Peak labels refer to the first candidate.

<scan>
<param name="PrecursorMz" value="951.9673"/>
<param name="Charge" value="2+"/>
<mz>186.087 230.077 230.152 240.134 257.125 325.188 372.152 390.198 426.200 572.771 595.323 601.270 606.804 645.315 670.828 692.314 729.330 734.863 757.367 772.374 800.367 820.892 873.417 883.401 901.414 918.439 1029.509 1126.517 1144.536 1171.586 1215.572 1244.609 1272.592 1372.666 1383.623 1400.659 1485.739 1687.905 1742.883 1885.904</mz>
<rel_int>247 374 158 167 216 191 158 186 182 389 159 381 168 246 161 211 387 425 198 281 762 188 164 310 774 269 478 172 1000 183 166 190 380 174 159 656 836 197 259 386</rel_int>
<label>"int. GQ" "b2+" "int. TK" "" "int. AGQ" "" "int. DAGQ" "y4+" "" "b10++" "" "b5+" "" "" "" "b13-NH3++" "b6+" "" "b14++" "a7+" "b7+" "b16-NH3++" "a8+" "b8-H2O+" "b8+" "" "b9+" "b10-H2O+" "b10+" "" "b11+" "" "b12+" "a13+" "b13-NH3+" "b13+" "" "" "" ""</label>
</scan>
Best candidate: NDSQRQATKDAGQISGLN
Estimated probability: 99%
PTMs: none | Formula: C75H127N27O31 | Calculated mass: 1901.9191 Da | Share of listed intensity explained: 68% | Cleavages seen: 11 of 17 | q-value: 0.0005 | Protein match: Heat shock protein hsp-6 (hsp-6, P11141) | Measured neutral mass: 1901.920 Da

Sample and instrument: The biological source of the sample is Caenorhabditis elegans. The sample: strain: syp-4::ha(ie29); gfp::cosa-1(meIs8); genotype: HA-tagged SYP-4, GFP-tagged COSA-1; material: meiotic nuclei from germline; time: young adult (48 hours after L1); medium: peptone-enriched nematode growth medium with E. coli OP50; treatment: bait: anti-HA antibody (SYP-4::HA); extract: anti-HA immunoprecipitation, in-gel digestion. The enzyme used for digestion was chymotrypsin.